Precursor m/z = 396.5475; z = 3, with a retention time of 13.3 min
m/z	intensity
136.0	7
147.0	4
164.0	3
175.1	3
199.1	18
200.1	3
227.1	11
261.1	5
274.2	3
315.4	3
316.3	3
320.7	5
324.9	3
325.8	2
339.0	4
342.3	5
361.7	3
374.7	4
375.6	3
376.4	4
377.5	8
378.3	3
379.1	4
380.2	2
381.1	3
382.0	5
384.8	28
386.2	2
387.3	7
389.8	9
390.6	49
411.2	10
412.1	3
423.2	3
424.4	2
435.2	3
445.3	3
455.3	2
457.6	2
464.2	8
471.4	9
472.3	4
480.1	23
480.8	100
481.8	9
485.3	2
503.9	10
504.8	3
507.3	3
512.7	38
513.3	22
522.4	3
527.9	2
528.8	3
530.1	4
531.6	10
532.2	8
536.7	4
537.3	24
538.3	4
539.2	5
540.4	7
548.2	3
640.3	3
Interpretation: (+26.02)-HPSSLTQHVR, leaning, 80%
Precursor neutral mass: 1186.621 Da
Interpreted peaks:
164.0: b1
175.1: y1
261.1: b2
274.2: y2
390.6: parent-H2O+++
411.2: y3
412.1: y3 13C
435.2: b4
503.9: y9-H2O++
512.7: y9++
539.2: y4
548.2: b5
640.3: y5

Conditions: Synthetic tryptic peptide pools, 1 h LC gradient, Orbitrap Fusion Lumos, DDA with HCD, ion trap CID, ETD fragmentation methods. Conditions of this sample: run type: standard; material: synthetic tryptic peptide pool. Fragment ions were generated by CID. Fragment masses are of low resolution, good to about 0.5 m/z. Material: synthetic peptides.